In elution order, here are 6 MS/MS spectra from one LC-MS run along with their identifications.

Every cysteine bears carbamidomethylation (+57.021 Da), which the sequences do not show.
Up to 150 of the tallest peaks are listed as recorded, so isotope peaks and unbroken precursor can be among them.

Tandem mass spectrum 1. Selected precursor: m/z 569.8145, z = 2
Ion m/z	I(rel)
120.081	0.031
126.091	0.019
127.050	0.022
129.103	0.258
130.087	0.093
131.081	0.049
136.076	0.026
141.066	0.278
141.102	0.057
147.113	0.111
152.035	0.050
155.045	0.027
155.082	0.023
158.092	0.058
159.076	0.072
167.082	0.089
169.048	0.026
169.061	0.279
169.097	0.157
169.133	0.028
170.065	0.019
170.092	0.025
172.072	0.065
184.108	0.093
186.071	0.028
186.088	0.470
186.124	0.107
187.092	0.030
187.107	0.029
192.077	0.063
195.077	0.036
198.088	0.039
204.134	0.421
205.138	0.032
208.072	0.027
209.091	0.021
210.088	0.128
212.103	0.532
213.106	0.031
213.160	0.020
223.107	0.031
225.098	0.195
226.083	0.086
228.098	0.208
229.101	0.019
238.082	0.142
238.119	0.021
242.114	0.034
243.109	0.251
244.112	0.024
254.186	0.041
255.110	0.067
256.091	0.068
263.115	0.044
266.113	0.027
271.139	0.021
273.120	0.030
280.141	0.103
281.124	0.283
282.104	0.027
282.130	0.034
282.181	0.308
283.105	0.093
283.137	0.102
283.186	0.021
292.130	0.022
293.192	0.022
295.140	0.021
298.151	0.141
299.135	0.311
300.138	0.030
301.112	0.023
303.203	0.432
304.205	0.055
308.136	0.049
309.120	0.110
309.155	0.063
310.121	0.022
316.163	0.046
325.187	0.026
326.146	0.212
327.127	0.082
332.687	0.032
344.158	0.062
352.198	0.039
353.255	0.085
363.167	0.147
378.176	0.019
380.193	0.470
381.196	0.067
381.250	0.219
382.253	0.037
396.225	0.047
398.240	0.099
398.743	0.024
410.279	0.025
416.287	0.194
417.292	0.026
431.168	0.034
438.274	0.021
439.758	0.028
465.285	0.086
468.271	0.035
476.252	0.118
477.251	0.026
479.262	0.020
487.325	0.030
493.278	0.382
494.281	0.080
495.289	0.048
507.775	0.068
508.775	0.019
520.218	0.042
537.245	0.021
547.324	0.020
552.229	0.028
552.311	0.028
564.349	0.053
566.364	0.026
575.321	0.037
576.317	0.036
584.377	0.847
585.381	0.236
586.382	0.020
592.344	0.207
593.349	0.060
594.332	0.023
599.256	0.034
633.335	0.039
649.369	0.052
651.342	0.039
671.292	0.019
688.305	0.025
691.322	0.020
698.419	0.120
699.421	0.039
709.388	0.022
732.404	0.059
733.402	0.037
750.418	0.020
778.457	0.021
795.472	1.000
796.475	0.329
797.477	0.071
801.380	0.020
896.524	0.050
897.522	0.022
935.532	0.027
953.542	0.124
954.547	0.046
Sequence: ANGTPNPAIVGK
Est. probability: 99%
Labelled peaks: y1-H2O+ 129.103; y1-NH3+ 130.087; int(GT-CO) 131.081; int(GT-H2O) 141.066; int(PA-CO) 141.102; y1+ 147.113; a2+ 158.092; int(GT) 159.076; b2-NH3+ 169.061; int(PA) 169.097; b2-NH3+ isotope 170.065; int(NG) 172.072; int(PN-CO) 184.108; b2+ 186.088; y2-H2O+ 186.124; b2+ isotope 187.092; y2-NH3+ 187.107; y2+ 204.134; y2+ isotope 205.138; int(PN) 212.103; int(PN) isotope 213.106; int(IV) 213.160; b3-H2O+ 225.098; b3-NH3+ 226.083; b3+ 243.109; b3+ isotope 244.112; int(NGT-H2O) 255.110; int(NGT) 273.120; int(PAI) 282.181; int(PAI) isotope 283.186; y3+ 303.203; y3+ isotope 304.205; int(PNP) 309.155; a4+ 316.163; b4-H2O+ 326.146; b4-NH3+ 327.127; b4+ 344.158; int(PNPA) 380.193; int(PNPA) isotope 381.196; int(PAIV) 381.250; int(PAIV) isotope 382.253; int(NPAI) 396.225; y8++ 398.240; y8++ isotope 398.743; y4+ 416.287; y4+ isotope 417.292; int(PAIVG) 438.274; y9-H2O++ 439.758; y10-H2O++ 468.271; y5+ 487.325; int(PNPAI) 493.278; int(PNPAI) isotope 494.281; b6-H2O+ 537.245; y6+ 584.377; y6+ isotope 585.381; y6+ 2nd isotope 586.382; int(PNPAIV) 592.344; int(PNPAIV) isotope 593.349; y7+ 698.419; y7+ isotope 699.421; y8+ 795.472; y8+ isotope 796.475; y8+ 2nd isotope 797.477; y9+ 896.524; y9+ isotope 897.522; y10-H2O+ 935.532; y10+ 953.542; y10+ isotope 954.547

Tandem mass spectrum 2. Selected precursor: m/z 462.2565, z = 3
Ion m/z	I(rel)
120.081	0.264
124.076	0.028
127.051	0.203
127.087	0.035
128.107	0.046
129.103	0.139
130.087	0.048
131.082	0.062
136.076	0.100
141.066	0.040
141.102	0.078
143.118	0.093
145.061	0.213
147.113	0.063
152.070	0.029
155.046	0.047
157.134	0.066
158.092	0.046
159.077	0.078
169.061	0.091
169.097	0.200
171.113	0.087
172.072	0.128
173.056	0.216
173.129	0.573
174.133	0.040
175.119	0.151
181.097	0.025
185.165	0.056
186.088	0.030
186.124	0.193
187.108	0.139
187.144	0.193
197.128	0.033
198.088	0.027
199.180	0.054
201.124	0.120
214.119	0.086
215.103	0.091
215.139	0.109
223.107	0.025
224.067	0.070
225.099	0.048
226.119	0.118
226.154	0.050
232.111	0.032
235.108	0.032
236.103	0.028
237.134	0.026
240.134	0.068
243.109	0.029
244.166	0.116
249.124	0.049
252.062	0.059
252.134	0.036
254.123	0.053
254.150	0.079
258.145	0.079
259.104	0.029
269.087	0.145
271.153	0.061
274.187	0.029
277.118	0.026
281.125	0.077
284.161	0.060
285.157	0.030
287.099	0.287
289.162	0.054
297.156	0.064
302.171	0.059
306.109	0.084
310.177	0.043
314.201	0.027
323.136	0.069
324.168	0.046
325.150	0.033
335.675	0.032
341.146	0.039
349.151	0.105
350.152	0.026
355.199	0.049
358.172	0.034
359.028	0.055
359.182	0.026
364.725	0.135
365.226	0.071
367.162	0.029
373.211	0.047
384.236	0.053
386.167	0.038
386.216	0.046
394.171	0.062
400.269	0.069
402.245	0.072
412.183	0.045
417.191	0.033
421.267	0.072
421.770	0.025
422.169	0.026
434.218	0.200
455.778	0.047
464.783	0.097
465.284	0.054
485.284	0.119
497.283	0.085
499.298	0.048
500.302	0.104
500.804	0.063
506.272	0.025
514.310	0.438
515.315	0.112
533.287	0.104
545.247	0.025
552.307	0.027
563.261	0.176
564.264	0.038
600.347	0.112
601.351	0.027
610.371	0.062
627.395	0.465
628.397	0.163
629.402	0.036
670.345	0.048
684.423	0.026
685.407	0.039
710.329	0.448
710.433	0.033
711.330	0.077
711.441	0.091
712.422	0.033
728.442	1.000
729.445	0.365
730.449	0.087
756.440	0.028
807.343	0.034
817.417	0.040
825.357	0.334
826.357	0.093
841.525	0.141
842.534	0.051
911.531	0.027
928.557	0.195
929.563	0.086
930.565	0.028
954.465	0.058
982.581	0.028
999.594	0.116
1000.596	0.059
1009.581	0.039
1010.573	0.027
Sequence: DGNVASITLNRPK
Est. probability: 99%
Labelled peaks: y1-H2O+ 129.103; y1-NH3+ 130.087; a2+ 145.061; y1+ 147.113; b2-H2O+ 155.046; b2+ 173.056; y2-H2O+ 226.154; int(VAS-H2O) 240.134; y2+ 244.166; int(VAS) 258.145; a3+ 259.104; b3-H2O+ 269.087; int(SIT-H2O) 284.161; int(NVA) 285.157; b3+ 287.099; int(SIT) 302.171; y5++ 314.201; a4+ 358.172; y6++ 364.725; y6++ isotope 365.226; int(ASIT) 373.211; int(LNR) 384.236; b4+ 386.167; y3+ 400.269; y7++ 421.267; y7++ isotope 421.770; y8-H2O++ 455.778; y8++ 464.783; y8++ isotope 465.284; int(TLNR) 485.284; y4-NH3+ 497.283; y9++ 500.302; y9++ isotope 500.804; y4+ 514.310; y4+ isotope 515.315; y5-NH3+ 610.371; y5+ 627.395; y5+ isotope 628.397; y5+ 2nd isotope 629.402; y6-H2O+ 710.433; y6+ 728.442; y6+ isotope 729.445; y6+ 2nd isotope 730.449; y7+ 841.525; y7+ isotope 842.534; y8-NH3+ 911.531; y8+ 928.557; y8+ isotope 929.563; y8+ 2nd isotope 930.565; y9+ 999.594; y9+ isotope 1000.596

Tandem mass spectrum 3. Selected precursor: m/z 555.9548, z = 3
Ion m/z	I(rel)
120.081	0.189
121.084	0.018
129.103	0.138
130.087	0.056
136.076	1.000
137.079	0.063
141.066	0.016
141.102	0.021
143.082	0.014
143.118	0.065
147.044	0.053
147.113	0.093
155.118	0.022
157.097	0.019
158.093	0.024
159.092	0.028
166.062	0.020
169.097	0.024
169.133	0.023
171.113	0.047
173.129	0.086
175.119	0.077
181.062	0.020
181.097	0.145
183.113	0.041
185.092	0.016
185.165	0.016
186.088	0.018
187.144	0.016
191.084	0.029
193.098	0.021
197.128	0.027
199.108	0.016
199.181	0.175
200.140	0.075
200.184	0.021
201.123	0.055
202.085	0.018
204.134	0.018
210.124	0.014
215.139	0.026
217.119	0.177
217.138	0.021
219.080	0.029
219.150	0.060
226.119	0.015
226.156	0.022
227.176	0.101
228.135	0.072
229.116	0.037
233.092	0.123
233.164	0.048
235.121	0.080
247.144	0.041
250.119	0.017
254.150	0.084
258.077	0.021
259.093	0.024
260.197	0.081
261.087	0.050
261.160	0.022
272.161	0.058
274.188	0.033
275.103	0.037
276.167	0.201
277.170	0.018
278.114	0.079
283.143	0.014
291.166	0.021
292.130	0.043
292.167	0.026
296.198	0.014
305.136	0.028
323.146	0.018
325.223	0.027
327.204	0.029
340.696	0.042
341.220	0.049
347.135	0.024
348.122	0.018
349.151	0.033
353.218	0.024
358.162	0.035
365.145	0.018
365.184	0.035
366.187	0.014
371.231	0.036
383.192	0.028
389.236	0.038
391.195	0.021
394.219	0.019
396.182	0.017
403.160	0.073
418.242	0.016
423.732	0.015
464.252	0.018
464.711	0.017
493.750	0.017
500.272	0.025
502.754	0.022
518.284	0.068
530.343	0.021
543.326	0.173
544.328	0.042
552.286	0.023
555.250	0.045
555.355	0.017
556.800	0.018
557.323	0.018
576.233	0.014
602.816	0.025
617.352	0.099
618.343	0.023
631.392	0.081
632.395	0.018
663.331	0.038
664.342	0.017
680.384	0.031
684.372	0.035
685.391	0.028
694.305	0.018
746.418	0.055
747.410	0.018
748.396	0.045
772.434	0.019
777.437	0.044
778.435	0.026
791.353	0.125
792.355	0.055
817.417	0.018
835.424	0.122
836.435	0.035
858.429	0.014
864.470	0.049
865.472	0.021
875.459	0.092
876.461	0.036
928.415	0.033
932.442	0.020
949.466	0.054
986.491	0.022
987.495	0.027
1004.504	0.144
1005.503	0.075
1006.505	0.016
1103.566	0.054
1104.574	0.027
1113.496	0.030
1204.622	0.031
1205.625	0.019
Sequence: YQGLTVEEDTNLRK
Est. probability: 98%
Labelled peaks: y1-H2O+ 129.103; y1-NH3+ 130.087; Y immonium 136.076; Y immonium isotope 137.079; y1+ 147.113; y3-NH3++ 200.140; int(GLT-H2O) 254.150; int(GLT) 272.161; b2-NH3+ 275.103; b2+ 292.130; b3+ 349.151; int(VEE) 358.162; int(GLTV) 371.231; y8-H2O++ 493.750; y8++ 502.754; y4+ 530.343; y9++ 552.286; y10++ 602.816; y5+ 631.392; y5+ isotope 632.395; y6+ 746.418; y7-NH3+ 858.429; y7+ 875.459; y7+ isotope 876.461; y8-H2O+ 986.491; y8-H2O+ isotope 987.495; y8+ 1004.504; y8+ isotope 1005.503; y8+ 2nd isotope 1006.505; y9+ 1103.566; y9+ isotope 1104.574; y10+ 1204.622; y10+ isotope 1205.625
Further peaks fit a co-eluting peptide: YNSMVEELK (2+, m/z 556.77): y2+ 260.197; b2+ 278.114; b3+ 365.145; y4+ 518.284; y5+ 617.352; y6+ 748.396; y7+ 835.424; y8+ 949.466

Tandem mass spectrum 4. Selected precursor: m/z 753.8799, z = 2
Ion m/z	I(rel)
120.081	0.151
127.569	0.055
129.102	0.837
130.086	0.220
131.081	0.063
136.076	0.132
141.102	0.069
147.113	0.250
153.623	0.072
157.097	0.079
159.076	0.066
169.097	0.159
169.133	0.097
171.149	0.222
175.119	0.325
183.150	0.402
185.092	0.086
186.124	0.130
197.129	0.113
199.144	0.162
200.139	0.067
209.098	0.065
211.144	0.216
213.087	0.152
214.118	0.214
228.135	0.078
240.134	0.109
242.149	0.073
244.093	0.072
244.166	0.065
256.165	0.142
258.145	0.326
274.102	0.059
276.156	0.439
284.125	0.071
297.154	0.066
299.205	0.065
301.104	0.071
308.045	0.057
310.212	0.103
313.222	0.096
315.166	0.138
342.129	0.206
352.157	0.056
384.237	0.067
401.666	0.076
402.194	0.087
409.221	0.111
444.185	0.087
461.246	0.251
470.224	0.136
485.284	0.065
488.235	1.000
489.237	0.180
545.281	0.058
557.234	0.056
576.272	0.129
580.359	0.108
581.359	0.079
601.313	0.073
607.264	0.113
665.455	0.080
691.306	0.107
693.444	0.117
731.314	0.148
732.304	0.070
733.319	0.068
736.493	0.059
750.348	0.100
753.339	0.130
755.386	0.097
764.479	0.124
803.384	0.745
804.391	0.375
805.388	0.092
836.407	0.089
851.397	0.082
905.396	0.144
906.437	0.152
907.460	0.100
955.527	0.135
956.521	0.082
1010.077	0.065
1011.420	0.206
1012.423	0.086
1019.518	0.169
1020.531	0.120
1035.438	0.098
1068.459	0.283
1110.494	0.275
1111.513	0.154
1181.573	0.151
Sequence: KADMVM[+15.9949]TLIPDEK
Est. probability: 85%
Close rivals: KADM[+15.9949]VMTLIPDEK (10%)
Labelled peaks, assuming the first: y1-H2O+ 129.102; y1-NH3+ 130.086; y1+ 147.113; b2+ 200.139; y2-H2O+ 258.145; y2+ 276.156; b3-H2O+ 297.154; b3+ 315.166; int(PDE) 342.129; int(VM[+15.9949]TL) 461.246; y4-H2O+ 470.224; y4+ 488.235; y4+ isotope 489.237; b5+ 545.281; y5+ 601.313; b8+ 906.437; b9-CH4SO+ 955.527; b9+ 1019.518

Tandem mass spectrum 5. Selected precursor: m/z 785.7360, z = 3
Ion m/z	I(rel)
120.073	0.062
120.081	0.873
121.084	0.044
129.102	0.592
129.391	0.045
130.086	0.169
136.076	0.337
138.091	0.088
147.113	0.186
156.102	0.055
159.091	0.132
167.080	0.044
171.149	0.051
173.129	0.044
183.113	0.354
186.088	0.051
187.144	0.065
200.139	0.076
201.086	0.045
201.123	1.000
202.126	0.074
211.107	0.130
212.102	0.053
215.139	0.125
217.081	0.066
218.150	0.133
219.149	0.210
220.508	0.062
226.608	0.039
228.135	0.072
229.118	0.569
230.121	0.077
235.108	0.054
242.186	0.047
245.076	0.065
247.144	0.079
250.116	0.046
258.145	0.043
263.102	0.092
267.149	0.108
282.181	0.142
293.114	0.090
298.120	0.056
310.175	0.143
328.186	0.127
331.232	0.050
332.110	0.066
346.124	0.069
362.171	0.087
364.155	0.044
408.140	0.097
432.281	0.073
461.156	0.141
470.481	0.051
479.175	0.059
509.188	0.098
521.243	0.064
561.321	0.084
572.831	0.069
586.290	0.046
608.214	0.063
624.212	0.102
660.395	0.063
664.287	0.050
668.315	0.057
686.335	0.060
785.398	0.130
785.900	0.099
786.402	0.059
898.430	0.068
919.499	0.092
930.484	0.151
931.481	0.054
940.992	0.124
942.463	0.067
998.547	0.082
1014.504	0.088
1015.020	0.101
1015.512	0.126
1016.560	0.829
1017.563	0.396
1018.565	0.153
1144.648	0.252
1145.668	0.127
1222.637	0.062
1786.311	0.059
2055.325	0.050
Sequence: EVVFDTDEYIKPGTTVETLAK
Est. probability: 99%
Labelled peaks: F immonium 120.081; F immonium isotope 121.084; y1-H2O+ 129.102; y1-NH3+ 130.086; Y immonium 136.076; y1+ 147.113; int(TL-CO) 187.144; y2-H2O+ 200.139; a2+ 201.123; a2+ isotope 202.126; b2-H2O+ 211.107; int(TL) 215.139; int(DT) 217.081; y2+ 218.150; int(VF-CO) 219.149; b2+ 229.118; b2+ isotope 230.121; int(FD-CO) 235.108; int(IK) 242.186; int(DE) 245.076; int(VF) 247.144; int(FD) 263.102; int(EY) 293.114; b3-H2O+ 310.175; b3+ 328.186; y3+ 331.232; int(DTD) 332.110; int(TDE) 346.124; int(VFD) 362.171; int(DEY) 408.140; y4+ 432.281; int(FDTD) 479.175; int(TDEY) 509.188; y5+ 561.321; y11++ 572.831; y6+ 660.395; y9+ 919.499; y10-H2O+ 998.547; y18++ 1014.504; y10+ 1016.560; y10+ isotope 1017.563; y10+ 2nd isotope 1018.565; y11+ 1144.648

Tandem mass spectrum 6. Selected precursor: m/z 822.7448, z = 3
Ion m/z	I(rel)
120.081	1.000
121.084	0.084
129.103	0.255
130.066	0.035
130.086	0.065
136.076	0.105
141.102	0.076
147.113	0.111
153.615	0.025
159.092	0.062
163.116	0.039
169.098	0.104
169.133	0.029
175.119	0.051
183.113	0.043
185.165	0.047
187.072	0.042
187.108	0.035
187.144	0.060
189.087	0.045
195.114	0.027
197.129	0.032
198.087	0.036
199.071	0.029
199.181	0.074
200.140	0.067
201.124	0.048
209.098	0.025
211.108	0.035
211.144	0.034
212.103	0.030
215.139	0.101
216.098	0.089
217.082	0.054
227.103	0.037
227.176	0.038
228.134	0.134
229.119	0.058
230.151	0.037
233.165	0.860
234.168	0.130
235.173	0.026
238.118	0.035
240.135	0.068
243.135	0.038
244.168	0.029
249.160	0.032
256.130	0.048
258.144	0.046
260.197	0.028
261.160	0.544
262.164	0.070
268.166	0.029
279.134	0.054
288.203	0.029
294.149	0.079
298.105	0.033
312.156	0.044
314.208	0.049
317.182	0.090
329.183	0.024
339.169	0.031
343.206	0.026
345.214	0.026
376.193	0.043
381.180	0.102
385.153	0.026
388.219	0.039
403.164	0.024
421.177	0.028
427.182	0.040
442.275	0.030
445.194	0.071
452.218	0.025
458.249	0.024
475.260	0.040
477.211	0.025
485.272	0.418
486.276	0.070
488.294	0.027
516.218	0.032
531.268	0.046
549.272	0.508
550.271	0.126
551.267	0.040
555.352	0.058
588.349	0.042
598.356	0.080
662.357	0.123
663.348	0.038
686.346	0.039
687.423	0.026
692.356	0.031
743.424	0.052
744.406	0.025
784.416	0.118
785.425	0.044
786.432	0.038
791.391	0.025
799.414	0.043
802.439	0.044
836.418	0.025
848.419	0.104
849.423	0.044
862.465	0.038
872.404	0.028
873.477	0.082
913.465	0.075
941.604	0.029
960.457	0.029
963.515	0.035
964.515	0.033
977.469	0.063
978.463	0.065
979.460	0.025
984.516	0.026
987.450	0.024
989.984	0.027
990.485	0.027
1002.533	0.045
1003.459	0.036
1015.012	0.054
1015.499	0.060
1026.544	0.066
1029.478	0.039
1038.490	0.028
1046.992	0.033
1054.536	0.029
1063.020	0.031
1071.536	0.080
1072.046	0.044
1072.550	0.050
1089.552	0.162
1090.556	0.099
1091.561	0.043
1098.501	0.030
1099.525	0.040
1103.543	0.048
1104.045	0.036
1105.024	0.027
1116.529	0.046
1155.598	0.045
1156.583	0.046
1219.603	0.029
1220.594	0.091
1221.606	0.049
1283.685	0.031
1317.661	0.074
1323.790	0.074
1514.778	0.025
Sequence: FLLNTNWTEKELEGELPASM[+15.9949]K
Est. probability: 90%
Labelled peaks: F immonium 120.081; F immonium isotope 121.084; y1-H2O+ 129.103; y1-NH3+ 130.086; int(PA-CO) 141.102; y1+ 147.113; W immonium 159.092; int(PA) 169.098; int(EG) 187.072; int(NT-H2O) 198.087; int(LL-CO) 199.181; int(LN-CO) 200.140; int(LP) 211.144; int(EL-CO) 215.139; int(NT) 216.098; int(LL) 227.176; int(LN) 228.134; y2-CH4SO+ 230.151; a2+ 233.165; a2+ isotope 234.168; a2+ 2nd isotope 235.173; int(PAS-H2O) 238.118; int(EK-H2O) 240.135; int(EL) 243.135; int(PAS) 256.130; int(EK) 258.144; b2+ 261.160; b2+ isotope 262.164; y2+ 294.149; y3-CH4SO+ 317.182; int(LNT) 329.183; y3+ 381.180; y4-CH4SO+ 388.219; int(PASM[+15.9949]) 403.164; y4+ 452.218; y5-CH4SO+ 485.272; y5-CH4SO+ isotope 486.276; int(NTNW) 516.218; y5+ 549.272; y5+ isotope 550.271; y6-CH4SO+ 598.356; y6+ 662.357; b6-NH3+ 686.346; y7+ 791.391; y8+ 848.419; y8+ isotope 849.423; y9-CH4SO+ 913.465; y9+ 977.469; y17++ 989.984; y17++ isotope 990.485; y10-CH4SO+ 1026.544; y18-NH3++ 1038.490; y18++ 1046.992; y19-CH4SO++ 1071.536; y19-CH4SO++ isotope 1072.046; y19-CH4SO++ 2nd isotope 1072.550; y19++ 1103.543; y19++ isotope 1104.045; y11-CH4SO+ 1155.598; y11+ 1219.603; y12-CH4SO+ 1283.685

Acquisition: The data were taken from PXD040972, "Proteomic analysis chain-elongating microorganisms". Conditions of this sample: organism: Clostridium kluyveri-dominated enrichment culture; material: cell pellet; medium: mineral medium. Peptides were produced with trypsin as the protease. The fragmentation method was HCD, and the measurements were made on Q Exactive.